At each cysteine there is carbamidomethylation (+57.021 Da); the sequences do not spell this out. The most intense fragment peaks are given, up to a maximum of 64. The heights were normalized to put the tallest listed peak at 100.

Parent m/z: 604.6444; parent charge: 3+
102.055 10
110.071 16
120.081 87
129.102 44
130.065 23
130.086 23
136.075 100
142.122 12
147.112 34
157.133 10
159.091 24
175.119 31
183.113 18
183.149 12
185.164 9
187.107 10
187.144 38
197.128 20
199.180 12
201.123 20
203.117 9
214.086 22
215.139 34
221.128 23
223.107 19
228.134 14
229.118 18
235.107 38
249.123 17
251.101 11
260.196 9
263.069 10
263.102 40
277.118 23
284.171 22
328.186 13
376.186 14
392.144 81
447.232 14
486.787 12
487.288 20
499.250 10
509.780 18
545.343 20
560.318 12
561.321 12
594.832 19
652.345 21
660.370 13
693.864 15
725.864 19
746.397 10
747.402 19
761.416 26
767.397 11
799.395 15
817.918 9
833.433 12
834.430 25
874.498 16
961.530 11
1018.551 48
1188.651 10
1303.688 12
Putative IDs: {"ITFM(+15.99)DGLGSLTDKIER": "high, 99%"}
Mods: oxidation on M4; Elemental formula: C78H130N20O27S; Monoisotopic mass: 1810.9135 Da; Cleavages seen: 11 of 15; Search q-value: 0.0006; Observed mass: 1810.911 Da; Residues the ladder does not order: I1-T2, G6-L7, K13-E15
Ion assignments: 102.055 imm(E), 120.081 imm(F), 175.119 y1, 187.144 a2, 197.128 b2-H2O, 215.139 b2, 228.134 internal GLG, 509.780 y9++, 545.343 y4, 594.832 y11++, 652.345 y12++, 660.370 y5, 693.864 y13-CH4SO++, 725.864 y13++, 761.416 y6, 767.397 y14-CH4SO++, 799.395 y14++, 874.498 y7, 961.530 y8, 1018.551 y9, 1188.651 y11, 1303.688 y12

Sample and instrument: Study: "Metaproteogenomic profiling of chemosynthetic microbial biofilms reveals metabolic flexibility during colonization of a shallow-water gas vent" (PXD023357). Conditions of this sample: organism: microbial mat metagenome (Epsilon- and Gammaproteobacteria); material: filamentous microbial biofilm; setting: shallow-water marine gas vent, about 3 m depth; extract: total protein, Laemmli buffer and urea, in-gel trypsin digest; method: label-free nanoLC-MS/MS, C18, Q Exactive HF, data-dependent acquisition. Enzyme: trypsin.